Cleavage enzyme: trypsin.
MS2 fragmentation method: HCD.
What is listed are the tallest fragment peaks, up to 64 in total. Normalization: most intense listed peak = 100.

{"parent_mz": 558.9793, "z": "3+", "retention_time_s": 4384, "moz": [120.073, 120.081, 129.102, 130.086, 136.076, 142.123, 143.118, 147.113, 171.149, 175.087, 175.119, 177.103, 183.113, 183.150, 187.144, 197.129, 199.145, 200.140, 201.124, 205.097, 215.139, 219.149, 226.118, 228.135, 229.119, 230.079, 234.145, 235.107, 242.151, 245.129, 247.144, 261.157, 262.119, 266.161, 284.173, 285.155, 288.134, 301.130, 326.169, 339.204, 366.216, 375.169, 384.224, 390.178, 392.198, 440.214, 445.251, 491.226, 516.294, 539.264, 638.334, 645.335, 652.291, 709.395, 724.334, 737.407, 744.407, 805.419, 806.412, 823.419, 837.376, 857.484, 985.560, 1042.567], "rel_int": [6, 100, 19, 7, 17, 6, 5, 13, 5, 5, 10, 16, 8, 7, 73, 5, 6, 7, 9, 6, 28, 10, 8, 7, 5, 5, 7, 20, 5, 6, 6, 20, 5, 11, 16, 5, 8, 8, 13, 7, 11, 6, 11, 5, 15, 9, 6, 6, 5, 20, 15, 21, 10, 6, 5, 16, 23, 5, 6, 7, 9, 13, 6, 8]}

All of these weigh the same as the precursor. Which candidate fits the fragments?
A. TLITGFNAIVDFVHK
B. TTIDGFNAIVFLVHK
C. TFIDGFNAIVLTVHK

TLITGFNAIVDFVHK, listed as A.

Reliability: 99%
Assigned peaks: {"Imm-F": 120.081, "y1-H2O": 129.102, "y1-NH3": 130.086, "y1": 147.113, "GF-CO internal": 177.103, "a2": 187.144, "b2-H2O": 197.129, "GF internal": 205.097, "b2": 215.139, "FV-CO internal": 219.149, "FV internal": 247.144, "FN internal": 262.119, "y2-H2O": 266.161, "y2": 284.173, "y3-NH3": 366.216, "GFNA internal": 390.178, "y5": 645.335, "y6": 744.407, "y7": 857.484, "y9": 1042.567}
Looks chimeric with: QVGVPLDNIVVFMNK, 3+, precursor 558.31. Ions: b2 228.135, y2 261.157, b3 285.155, b4 384.224, y3 392.198, y4 539.264, y5 638.334, y6 737.407